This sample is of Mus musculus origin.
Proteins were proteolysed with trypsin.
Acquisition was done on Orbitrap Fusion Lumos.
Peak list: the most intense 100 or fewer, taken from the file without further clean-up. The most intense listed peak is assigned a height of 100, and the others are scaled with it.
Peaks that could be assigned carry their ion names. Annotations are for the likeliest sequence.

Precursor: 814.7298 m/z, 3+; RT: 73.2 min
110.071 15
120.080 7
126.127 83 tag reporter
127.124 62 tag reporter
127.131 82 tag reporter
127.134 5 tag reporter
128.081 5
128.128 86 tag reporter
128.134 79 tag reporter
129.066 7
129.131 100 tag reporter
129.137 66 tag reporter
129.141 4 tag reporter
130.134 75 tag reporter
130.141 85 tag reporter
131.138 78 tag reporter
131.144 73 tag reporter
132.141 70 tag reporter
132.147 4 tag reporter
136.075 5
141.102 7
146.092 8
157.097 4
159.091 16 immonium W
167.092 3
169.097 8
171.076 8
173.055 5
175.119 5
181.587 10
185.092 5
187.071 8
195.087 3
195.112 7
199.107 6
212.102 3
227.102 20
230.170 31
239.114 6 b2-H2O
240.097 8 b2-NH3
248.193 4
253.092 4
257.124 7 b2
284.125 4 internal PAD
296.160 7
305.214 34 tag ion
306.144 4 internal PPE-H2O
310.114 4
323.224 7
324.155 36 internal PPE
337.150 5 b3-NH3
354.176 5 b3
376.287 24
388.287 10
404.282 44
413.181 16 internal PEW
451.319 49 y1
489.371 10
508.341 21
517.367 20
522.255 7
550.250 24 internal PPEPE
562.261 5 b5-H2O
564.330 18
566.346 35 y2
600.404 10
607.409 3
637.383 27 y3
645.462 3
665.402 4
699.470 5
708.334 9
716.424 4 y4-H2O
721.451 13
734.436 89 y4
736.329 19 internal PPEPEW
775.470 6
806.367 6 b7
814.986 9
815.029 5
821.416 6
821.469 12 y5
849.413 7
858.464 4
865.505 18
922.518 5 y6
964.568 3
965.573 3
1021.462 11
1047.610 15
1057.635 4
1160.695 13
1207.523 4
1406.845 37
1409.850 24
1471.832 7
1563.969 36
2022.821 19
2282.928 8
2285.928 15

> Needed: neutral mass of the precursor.
Neutral mass: 2441.168 Da; formula: (m/z − 1.00728) × 3.

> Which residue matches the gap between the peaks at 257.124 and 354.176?
They sit 97.052 apart, and that matches proline (P) (residue mass 97.053).

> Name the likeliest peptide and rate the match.
QQPPEPEWIGDGEGTSPADK[+304.2071]
ID confidence: 0.99

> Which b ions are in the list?
b2, b3 and b7.

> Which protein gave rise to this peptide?
ATP-binding cassette sub-family F member 1 (Abcf1, Q6P542), residues 7 to 26.